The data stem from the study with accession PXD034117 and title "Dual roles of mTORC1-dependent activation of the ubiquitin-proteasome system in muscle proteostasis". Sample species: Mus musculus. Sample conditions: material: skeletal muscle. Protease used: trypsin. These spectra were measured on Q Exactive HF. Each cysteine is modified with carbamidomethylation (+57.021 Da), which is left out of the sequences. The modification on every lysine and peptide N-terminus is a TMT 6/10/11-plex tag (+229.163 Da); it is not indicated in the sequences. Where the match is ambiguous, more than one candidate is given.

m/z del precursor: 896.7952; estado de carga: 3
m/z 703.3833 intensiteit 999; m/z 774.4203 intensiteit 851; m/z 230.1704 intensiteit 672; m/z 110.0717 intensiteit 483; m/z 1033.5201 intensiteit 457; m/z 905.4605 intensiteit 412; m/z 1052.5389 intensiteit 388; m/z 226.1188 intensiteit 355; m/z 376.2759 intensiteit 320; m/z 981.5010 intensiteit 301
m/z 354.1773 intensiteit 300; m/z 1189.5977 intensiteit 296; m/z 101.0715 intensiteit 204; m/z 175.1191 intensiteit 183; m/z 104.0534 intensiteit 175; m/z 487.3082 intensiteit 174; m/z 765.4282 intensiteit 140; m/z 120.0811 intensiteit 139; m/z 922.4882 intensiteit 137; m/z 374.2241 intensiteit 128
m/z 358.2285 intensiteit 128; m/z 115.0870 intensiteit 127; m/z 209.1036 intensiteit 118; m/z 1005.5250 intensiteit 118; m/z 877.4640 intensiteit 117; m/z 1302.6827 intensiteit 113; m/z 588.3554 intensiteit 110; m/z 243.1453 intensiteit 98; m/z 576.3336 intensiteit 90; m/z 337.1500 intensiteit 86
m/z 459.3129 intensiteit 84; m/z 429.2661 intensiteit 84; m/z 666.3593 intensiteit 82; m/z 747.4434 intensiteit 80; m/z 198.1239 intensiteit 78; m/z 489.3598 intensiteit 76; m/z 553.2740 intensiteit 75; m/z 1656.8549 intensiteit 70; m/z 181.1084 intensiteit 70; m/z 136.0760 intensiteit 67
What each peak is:
ion	m/z
y1+	175.1191
y5+	553.2740
y6+	666.3593
y7+	765.4282
y9+	981.5010
y10+	1052.5389
y11+	1189.5977
y12+	1302.6827
b2+	374.2241
b3+	487.3082
b4+	588.3554
b5+	703.3833
b6+	774.4203
b7+	905.4605
b8+	1033.5201
a3+	459.3129
a7+	877.4640
a8+	1005.5250
HA-CO internal	181.1084
QP-CO internal	198.1239
HA internal	209.1036
QP internal	226.1188
QPQ internal	354.1773
Imm-Q	101.0715
Imm-M	104.0534
Imm-H	110.0717
Imm-F	120.0811
whole tag	230.1704
First choice: GSITDAMQPQQLHASEVLSSGFR (almost certain, 99%)
Modifications: only the fixed ones
Monoisotopic mass: 2687.3540 Da
Precursor mass error: +3.6 ppm
Intensity explained: 85%
Protein match: von Willebrand factor A domain-containing protein 1 (Vwa1, Q8R2Z5)
Position in protein: 207-229
Organism: Mus musculus
Order taken from the database: G1-S2, P9-Q11, S15-E16, S19-F22